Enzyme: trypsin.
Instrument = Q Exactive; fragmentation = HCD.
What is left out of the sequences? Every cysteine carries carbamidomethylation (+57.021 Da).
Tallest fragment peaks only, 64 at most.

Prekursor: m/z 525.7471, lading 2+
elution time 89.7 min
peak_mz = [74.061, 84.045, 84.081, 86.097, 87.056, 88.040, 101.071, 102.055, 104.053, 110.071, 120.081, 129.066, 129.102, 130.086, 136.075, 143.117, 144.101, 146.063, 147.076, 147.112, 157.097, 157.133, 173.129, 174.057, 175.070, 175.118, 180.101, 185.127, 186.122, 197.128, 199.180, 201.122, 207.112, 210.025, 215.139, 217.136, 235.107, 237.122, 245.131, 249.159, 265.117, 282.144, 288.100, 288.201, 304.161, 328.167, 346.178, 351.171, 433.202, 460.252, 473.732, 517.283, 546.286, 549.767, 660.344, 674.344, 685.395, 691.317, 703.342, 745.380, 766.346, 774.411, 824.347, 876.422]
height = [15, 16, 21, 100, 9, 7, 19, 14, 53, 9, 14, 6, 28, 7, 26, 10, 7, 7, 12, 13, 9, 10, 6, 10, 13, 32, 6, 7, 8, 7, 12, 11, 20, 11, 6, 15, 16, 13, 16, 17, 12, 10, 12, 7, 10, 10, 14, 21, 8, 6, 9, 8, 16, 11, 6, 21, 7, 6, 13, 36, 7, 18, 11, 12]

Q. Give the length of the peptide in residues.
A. Residues: 9.

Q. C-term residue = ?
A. Arginine [R].

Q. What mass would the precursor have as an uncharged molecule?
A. 1049.480 Da. Working: subtract the proton mass 1.00728 from the m/z, then multiply by 2.

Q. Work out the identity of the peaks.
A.
  84.045 E-H2O immonium
  86.097 L/I immonium
  101.071 Q immonium
  102.055 E immonium
  104.053 M immonium
  147.076 a2
  175.070 b2
  175.118 y1
  288.100 b3-H2O
  304.161 y2
  433.202 y3
  546.286 y4
  674.344 y5
  745.380 y6
  876.422 y7

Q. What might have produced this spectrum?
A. SSMAQLEER, 0.99

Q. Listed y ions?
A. y1, y2, y3, y4, y5, y6 and y7.

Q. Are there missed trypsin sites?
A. No, none.